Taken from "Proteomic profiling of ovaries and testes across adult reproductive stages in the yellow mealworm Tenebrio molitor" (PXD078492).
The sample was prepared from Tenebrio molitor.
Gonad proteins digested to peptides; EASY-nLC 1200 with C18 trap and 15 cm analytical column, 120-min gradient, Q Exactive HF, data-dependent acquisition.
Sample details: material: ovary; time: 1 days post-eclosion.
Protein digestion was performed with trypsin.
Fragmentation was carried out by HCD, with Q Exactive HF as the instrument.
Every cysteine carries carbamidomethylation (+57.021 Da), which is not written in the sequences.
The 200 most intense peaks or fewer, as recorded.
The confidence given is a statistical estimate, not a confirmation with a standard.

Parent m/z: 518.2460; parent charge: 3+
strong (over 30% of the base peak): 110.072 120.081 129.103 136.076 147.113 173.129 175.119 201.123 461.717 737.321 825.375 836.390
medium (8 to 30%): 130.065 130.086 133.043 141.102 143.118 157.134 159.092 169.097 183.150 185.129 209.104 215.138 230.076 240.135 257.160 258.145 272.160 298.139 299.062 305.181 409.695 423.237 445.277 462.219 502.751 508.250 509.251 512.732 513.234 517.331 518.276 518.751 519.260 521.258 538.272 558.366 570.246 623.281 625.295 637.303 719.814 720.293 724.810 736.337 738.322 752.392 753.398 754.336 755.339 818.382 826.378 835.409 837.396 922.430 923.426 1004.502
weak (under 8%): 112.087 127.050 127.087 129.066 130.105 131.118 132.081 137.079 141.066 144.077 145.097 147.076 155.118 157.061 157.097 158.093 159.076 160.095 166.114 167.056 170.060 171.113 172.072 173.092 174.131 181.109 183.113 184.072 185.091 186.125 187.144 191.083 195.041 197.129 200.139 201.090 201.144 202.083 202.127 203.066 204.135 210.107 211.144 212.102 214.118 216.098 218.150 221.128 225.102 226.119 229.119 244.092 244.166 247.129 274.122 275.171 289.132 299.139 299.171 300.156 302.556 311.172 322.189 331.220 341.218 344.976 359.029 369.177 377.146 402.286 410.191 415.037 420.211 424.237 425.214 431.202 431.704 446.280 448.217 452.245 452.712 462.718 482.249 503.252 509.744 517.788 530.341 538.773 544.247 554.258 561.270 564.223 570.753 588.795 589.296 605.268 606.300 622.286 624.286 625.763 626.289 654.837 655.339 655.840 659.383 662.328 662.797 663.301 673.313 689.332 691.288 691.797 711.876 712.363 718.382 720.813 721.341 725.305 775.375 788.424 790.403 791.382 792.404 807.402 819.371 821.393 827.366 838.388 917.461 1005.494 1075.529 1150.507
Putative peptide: NDFTASEEEQVRK
Certainty: fairly high, 90%
Runners-up: -
Precursor mass error: -0.2 ppm
Matched intensity: 15%
Taxon: Tenebrio molitor
Precursor neutral mass: 1551.716 Da
Explained peaks:
ion	m/z
y1-H2O	129.10
imm F	120.08
y1	147.11
y1-NH3	130.09
y8	1004.50
y9++	538.27
y8++	502.75
y4-NH3++	257.16
b2	230.08
y5	659.38
y10++	588.80
y6	788.42
a2	202.08
y10++ M+1	589.30
y8++ M+1	503.25
y9	1075.53
y11++	662.33
imm R-NH3	112.09
y9++ M+1	538.77
y7	917.46
y4	530.34
y1-H2O M+1	130.11
b3	377.15
y3	402.29